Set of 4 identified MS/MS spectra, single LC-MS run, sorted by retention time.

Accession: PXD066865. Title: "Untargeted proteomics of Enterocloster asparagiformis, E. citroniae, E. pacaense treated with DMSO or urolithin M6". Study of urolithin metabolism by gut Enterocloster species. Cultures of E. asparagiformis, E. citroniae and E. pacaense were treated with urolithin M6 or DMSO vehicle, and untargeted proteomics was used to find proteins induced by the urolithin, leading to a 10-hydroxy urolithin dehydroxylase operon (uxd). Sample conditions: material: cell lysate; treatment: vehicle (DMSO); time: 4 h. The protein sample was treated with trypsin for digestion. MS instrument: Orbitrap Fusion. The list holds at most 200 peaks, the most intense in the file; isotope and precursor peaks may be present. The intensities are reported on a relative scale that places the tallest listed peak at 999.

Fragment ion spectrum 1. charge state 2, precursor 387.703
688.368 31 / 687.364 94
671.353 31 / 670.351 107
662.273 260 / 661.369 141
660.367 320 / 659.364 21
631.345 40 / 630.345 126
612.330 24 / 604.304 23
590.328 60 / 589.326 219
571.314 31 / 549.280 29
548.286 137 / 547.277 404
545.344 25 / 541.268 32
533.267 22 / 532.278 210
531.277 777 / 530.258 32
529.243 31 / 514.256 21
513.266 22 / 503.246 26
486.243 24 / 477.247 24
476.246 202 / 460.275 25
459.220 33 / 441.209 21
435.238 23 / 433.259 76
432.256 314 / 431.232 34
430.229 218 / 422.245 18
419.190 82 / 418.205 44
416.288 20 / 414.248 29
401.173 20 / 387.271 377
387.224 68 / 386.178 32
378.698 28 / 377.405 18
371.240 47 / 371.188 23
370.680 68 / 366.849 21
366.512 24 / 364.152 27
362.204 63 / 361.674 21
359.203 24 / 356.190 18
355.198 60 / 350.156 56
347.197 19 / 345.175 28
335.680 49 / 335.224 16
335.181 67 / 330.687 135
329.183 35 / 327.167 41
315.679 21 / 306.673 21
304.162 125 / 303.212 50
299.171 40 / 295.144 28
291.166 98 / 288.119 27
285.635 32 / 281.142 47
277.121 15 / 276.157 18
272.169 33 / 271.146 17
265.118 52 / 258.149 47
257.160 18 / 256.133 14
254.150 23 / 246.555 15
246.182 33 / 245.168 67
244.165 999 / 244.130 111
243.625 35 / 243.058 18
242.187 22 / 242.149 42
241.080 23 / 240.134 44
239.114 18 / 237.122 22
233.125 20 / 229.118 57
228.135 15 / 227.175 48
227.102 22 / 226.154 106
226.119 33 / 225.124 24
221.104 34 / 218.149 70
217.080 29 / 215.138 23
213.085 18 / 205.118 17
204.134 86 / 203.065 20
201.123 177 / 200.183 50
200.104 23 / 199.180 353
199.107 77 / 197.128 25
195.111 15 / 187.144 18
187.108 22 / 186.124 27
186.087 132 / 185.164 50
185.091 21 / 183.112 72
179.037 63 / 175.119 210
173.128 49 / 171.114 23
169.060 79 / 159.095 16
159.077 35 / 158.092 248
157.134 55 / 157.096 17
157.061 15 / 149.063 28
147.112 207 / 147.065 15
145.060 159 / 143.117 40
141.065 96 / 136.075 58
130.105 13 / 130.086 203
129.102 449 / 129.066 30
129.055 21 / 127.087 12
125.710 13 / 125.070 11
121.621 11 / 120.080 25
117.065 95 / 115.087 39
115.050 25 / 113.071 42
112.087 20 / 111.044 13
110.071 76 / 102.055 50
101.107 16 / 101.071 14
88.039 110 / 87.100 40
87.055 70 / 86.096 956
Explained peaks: y2+ = 244.17 | y5+ = 531.28 | y1-H2O+ = 129.10 | y4+ = 430.23 | y5+ iso1 = 532.28 | y1+ = 147.11 | y1-NH3+ = 130.09 | b2+ = 145.06 | y6+ = 630.35 | b3+ = 244.13 | y2-H2O+ = 226.15 | a2+ = 117.07 | y7+ = 687.36 | y7-H2O++ = 335.18 | y2+ iso1 = 245.17 | y3-H2O+ = 355.20 | imm(E) = 102.06 | y7-H2O++ iso1 = 335.68 | b4-H2O+ = 327.17 | y6+ iso1 = 631.35 | y4+ iso1 = 431.23 | b3-H2O+ = 226.12 | y7+ iso1 = 688.37 | b4+ = 345.18 | precursor-H2O++ = 378.70 | internal TGE = 288.12 | y6-H2O+ = 612.33 | y5-H2O+ = 513.27 | y6++ = 315.68 | y6-H2O++ = 306.67 | imm(K) = 101.11 | y1-H2O+ iso1 = 130.11
Candidate: SGVTGEPK - almost certain, 99%
Calculated mass: 773.3919 Da | Share of listed intensity explained: 33% | Cleavages seen: 6 of 7 | Taxon: [Clostridium] asparagiforme

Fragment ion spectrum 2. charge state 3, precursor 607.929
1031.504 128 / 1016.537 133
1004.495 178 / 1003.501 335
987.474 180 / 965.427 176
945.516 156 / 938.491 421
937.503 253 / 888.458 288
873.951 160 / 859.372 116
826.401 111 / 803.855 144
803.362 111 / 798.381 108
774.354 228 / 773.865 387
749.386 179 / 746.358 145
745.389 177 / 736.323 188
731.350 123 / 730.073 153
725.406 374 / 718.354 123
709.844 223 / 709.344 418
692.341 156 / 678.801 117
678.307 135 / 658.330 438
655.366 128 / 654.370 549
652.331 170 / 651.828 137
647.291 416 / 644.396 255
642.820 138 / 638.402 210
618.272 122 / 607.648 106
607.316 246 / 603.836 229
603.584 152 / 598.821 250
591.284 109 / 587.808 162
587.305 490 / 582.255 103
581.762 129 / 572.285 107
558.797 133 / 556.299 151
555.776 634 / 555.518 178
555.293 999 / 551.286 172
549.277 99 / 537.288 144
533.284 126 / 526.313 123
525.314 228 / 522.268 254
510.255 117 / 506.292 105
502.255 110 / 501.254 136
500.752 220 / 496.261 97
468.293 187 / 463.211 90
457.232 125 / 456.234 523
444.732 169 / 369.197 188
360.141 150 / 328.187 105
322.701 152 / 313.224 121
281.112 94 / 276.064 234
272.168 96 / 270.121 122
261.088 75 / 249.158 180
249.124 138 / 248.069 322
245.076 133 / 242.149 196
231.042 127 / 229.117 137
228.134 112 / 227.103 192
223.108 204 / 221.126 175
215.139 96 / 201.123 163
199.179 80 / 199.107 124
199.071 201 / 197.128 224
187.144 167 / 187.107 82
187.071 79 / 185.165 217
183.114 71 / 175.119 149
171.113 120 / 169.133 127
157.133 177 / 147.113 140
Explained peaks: y5+ = 555.29 | y6+ = 654.37 | y4+ = 456.23 | y11++ = 587.31 | y13++ = 709.34 | y14++ = 773.87 | y7+ = 725.41 | y9+ = 1003.50 | a2+ = 248.07 | y8+ = 888.46 | b2+ = 276.06 | y13++ iso1 = 709.84 | y3+ = 369.20 | y9+ iso1 = 1004.50 | y12++ iso1 = 652.33 | y8++ = 444.73 | y11++ iso1 = 587.81 | y5+ iso1 = 556.30 | y1+ = 175.12 | y5-H2O+ = 537.29 | y12-H2O++ = 642.82 | y12++ = 651.83 | y10++ = 558.80
Candidate: NC[+58.0055]EDEGLDYAVVSHGR - highly likely, 90%
Taxon: Enterocloster citroniae

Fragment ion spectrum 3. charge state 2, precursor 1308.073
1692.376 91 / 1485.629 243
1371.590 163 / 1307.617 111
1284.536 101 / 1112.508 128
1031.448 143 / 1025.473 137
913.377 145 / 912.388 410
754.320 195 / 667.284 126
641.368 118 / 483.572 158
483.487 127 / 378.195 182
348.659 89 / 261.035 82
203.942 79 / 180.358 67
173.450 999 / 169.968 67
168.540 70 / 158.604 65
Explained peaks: y10+ = 912.39 | y16+ = 1485.63 | y8+ = 754.32 | y4+ = 378.20 | y15+ = 1371.59 | b10+ = 1031.45 | y11+ = 1025.47 | y12+ = 1112.51 | y7+ = 667.28 | y14+ = 1284.54
Candidate: VSIDLDSGDEVNSGDSLGTSSSDSGSK - highly likely, 90%
Calculated mass: 2614.1366 Da | Share of listed intensity explained: 45% | Cleavages seen: 10 of 26

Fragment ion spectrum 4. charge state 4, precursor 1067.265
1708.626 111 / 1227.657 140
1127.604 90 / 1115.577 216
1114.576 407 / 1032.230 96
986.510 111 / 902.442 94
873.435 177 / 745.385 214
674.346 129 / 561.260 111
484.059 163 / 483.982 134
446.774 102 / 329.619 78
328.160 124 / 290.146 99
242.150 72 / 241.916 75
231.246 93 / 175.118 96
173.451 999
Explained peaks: y11+ = 1114.58 | y11+ iso1 = 1115.58 | y7+ = 745.39 | y8+ = 873.44 | y12+ = 1227.66 | y6+ = 674.35 | b3+ = 328.16 | y9+ = 986.51 | y5+ = 561.26 | y2+ = 290.15 | y1+ = 175.12 | internal QI = 242.15
Candidate: AQQIAQDALNQYGDKIEVIFC[+58.0055]NNDAM[+15.9949]ALGALQAIEAADR - highly likely, 90%
Taxon: Enterocloster citroniae